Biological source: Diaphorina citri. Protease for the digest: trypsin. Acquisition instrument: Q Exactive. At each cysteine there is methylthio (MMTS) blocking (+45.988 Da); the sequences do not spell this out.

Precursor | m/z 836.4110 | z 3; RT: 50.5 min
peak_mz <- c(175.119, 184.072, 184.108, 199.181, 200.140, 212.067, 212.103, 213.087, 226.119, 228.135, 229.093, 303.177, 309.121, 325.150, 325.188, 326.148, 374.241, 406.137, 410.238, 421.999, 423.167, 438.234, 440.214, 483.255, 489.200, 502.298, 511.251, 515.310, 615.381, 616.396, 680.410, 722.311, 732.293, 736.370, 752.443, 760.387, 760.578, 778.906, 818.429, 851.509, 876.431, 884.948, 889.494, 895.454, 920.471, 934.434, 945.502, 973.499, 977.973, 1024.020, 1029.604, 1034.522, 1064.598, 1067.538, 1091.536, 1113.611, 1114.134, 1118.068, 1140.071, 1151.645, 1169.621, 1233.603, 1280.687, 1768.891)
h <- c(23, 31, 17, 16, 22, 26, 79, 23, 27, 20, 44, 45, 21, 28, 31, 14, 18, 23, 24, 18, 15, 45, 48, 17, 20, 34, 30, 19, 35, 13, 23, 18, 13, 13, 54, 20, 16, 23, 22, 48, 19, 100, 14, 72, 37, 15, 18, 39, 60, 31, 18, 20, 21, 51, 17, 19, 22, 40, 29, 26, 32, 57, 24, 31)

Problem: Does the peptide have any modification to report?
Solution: No modifications to list.

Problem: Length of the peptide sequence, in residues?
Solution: Number of residues: 22.

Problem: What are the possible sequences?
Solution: NNPNLDAPDFEENSVVHIQNLK, 0.99

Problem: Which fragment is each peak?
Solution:
  212.07 b2-NH3
  229.09 b2
  309.12 b3-NH3
  325.19 internal-PNL
  326.15 b3
  374.24 y3
  423.17 b4-NH3
  440.21 internal-PNLD
  489.20 internal-PDFE
  502.30 y4
  511.25 internal-PNLDA
  615.38 y5
  722.31 b7-NH3
  752.44 y6
  760.39 y20+++
  778.91 y13++
  851.51 y7
  876.43 y15-NH3++
  884.95 y15++
  920.47 y16++
  977.97 y17++
  1034.52 y18++
  1091.54 y19++
  1140.07 y20++
  1151.65 y10
  1280.69 y11
  1768.89 y15